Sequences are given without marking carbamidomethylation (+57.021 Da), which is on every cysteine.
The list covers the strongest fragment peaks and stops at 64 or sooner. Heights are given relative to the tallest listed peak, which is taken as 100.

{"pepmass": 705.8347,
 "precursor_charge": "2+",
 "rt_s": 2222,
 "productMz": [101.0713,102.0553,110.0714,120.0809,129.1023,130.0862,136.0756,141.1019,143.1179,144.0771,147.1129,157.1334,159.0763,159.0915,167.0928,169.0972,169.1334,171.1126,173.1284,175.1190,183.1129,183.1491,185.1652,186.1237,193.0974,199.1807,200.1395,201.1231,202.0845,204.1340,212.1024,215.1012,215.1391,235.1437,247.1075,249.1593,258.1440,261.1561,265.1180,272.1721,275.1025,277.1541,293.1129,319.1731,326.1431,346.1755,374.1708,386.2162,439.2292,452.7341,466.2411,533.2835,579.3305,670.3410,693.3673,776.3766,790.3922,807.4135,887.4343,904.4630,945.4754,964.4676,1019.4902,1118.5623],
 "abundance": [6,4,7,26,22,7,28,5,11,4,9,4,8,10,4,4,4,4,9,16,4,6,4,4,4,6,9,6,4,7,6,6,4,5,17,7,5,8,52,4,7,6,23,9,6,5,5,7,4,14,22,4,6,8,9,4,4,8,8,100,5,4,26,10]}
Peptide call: EYVDPNNIFGSR
Est. probability: 99%
Alternative assignments: none
Mods: none
Molecular formula: C62H91N17O21
Monoisotopic mass: 1409.6575 Da
Precursor mass error: -1.9 ppm
Share of listed intensity explained: 60%
Bonds covered: 9 of 11
Observed mass: 1409.655 Da
Ions assigned:
y8+ 904.4630
a2+ 265.1180
imm(Y) 136.0756
imm(F) 120.0809
y9+ 1019.4902
b2+ 293.1129
y4+ 466.2411
y1+ 175.1190
y8++ 452.7341
y10+ 1118.5623
y3+ 319.1731
y6+ 693.3673
y7+ 807.4135
y8-NH3+ 887.4343
b2-H2O+ 275.1025
int. PN 212.1024
int. PNN 326.1431
y5+ 579.3305
int. VD 215.1012
b3-H2O+ 374.1708
int. PNNI 439.2292
a1+ 102.0553

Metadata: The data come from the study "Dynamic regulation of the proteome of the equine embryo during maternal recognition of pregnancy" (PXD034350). Sample origin: Equus caballus. The sample: material: embryo (conceptus). The peptides come from proteins digested with trypsin. Spectra were recorded on Q Exactive HF using HCD fragmentation.